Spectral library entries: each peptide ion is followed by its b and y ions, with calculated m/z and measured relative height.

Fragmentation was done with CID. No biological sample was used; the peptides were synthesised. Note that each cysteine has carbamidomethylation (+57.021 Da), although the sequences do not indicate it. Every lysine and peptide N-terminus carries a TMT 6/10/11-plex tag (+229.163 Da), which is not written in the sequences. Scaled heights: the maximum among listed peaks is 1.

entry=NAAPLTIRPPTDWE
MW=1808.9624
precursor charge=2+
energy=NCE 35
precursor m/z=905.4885
# Peak m/z	RA	ion
1466.764	0.030	y13
1395.727	0.050	y12
1324.690	0.210	y11
1114.553	0.020	y9
1066.657	0.060	b8
1013.505	0.020	y8
831.962	0.050	b13^2
797.472	0.030	b6
744.320	0.110	y6
738.922	1.000	b12^2
696.424	0.030	b5
681.409	0.010	b11^2
533.832	0.030	b8^2
486.287	0.150	b3
415.250	0.100	b2
344.213	0.070	b1

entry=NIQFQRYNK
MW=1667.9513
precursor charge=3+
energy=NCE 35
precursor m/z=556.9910
# Peak m/z	RA	ion
860.483	0.208	b5
732.424	0.458	b4
663.380	0.667	y8^2
653.382	1.000	y3
647.349	0.250	b8^2
606.838	0.417	y7^2
590.327	0.125	b7^2
585.356	1.000	b3
542.809	0.333	y6^2
508.796	0.542	b6^2
490.319	0.750	y2
469.274	0.125	y5^2
457.297	0.542	b2
405.245	0.125	y4^2
376.276	0.542	y1
344.213	0.417	b1
188.642	0.042	y1^2

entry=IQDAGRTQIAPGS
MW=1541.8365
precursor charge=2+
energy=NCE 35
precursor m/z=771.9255
# Peak m/z	RA	ion
1283.727	0.200	b10
1212.690	0.080	b9
1200.597	0.120	y12
1099.606	0.040	b8
1072.538	0.080	y11
971.547	0.010	b7
957.511	0.660	y10
886.474	0.050	y9
870.500	0.100	b6
829.453	0.030	y8
719.404	0.470	b12^2
714.398	0.070	b5
690.893	0.100	b11^2
673.352	0.090	y7
657.377	0.070	b4
642.367	1.000	b10^2
606.849	0.400	b9^2
600.802	0.030	y12^2
586.340	0.920	b3
572.304	0.030	y6
550.307	0.200	b8^2
536.773	0.080	y11^2
486.277	0.040	b7^2
479.259	0.010	y10^2
471.313	0.090	b2
444.245	0.010	y5
435.753	0.010	b6^2
415.230	0.010	y8^2
343.254	0.110	b1
331.161	0.050	y4
260.124	0.070	y3

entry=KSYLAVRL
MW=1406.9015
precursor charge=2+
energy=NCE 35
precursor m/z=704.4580
# Peak m/z	RA	ion
1120.713	0.090	b6
1021.645	0.120	b5
950.608	0.080	b4
837.523	0.050	b3
821.488	0.190	y7
734.456	0.030	y6
674.460	0.180	b2
638.911	1.000	b7^2
587.428	0.150	b1
571.393	0.120	y5
560.860	0.330	b6^2
511.326	0.450	b5^2
475.807	0.200	b4^2
458.309	0.070	y4
387.271	0.020	y3
288.203	0.020	y2
229.658	0.060	y4^2

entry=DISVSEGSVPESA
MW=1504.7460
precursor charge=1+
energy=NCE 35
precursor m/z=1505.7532
# Peak m/z	RA	ion
1416.706	0.083	b12
1329.674	0.153	b11
1200.631	0.014	b10
1103.578	1.000	b9
1004.510	0.819	b8
917.478	0.264	b7
860.456	0.333	b6
731.414	0.139	b5
644.382	0.194	b4
545.313	0.125	b3
458.281	0.056	b2

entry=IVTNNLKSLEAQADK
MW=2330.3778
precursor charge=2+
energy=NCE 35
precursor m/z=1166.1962
# Peak m/z	RA	ion
1989.138	0.110	y14
1956.117	1.000	b14
1890.070	0.140	y13
1841.090	0.110	b13
1789.022	0.070	y12
1770.053	0.240	b12
1674.979	0.140	y11
1641.994	0.210	b11
1570.957	0.580	b10
1560.936	0.160	y10
1447.852	0.260	y9
1441.914	0.230	b9
1328.830	0.270	b8
1241.798	0.590	b7
1090.594	0.700	y8
1003.562	0.200	y7
995.073	0.430	y14^2
978.562	0.630	b14^2
945.538	0.210	y13^2
921.048	0.040	b13^2
895.015	0.060	y12^2
890.478	0.340	y6
885.530	0.320	b12^2
884.540	0.250	b6
837.993	0.160	y11^2
821.501	0.020	b11^2
785.982	0.200	b10^2
780.972	0.120	y10^2
771.456	0.300	b5
761.435	0.610	y5
724.430	0.050	y9^2
721.461	0.110	b9^2
690.398	0.140	y4
664.919	0.070	b8^2
657.413	0.070	b4
621.403	0.040	b7^2
562.340	0.250	y3
545.801	0.020	y8^2
543.370	0.110	b3
491.303	0.140	y2
442.323	0.150	b2
376.276	0.800	y1
343.254	0.080	b1

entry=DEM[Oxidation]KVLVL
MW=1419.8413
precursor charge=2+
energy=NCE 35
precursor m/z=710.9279
# Peak m/z	RA	ion
1190.686	0.020	b6
1077.601	0.180	b5
1076.659	0.460	y7
947.616	0.050	y6
800.581	0.030	y5
645.381	1.000	b7^2
621.275	0.050	b3
595.846	0.820	b6^2
538.833	0.220	y7^2
489.770	0.050	b4^2
474.240	0.080	b2
345.197	0.690	b1
344.254	0.040	y3